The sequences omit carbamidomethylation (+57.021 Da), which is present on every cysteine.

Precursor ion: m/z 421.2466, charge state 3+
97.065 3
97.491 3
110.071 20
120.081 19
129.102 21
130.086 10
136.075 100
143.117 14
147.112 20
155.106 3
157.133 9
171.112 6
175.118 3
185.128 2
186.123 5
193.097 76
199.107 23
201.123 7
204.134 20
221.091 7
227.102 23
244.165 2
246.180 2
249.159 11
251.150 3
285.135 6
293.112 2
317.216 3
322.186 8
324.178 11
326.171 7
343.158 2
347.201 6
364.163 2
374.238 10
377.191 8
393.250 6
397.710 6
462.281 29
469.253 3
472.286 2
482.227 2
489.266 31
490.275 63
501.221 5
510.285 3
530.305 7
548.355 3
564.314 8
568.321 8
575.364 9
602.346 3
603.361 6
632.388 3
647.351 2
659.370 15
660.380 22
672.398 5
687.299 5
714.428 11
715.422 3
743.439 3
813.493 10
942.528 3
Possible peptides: {"RYGLIGLN[+0.9840]GIGK": "near certain"}
Precursor mass error: -0.8 ppm
Matched intensity: 64%
Backbone bonds with an ion: 9 of 11
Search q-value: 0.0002
From protein: ATP-binding cassette sub-family F member 2 (Abcf2, Q99LE6)
Taxon: Mus musculus
Neutral mass: 1260.718 Da
Interpreted peaks: y1-H2O 129.10, y1-NH3 130.09, imm. Y 136.08, GL-CO internal 143.12, y1 147.11, GL internal 171.11, y2-H2O 186.12, YG-CO internal 193.10, y2 204.13, YG internal 221.09, y3 317.22, GLN[+0.9840]G internal 343.16, y4 374.24, b3 377.19, a4 462.28, y5 489.27, b4 490.28, a5 575.36, y6 602.35, b5 603.36, a6 632.39, y7 659.37, b6 660.38

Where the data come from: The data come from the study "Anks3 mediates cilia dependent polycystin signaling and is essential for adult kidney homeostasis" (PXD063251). This one is from Mus musculus. Conditions of this sample: strain: Pkd1 flox/flox; Pax8rtTA; TetOCre; material: primary kidney cell culture; extract: anti-Anks3 immunoprecipitate, 75 kDa gel band. The sample was digested using trypsin. MS instrument: Q Exactive Plus.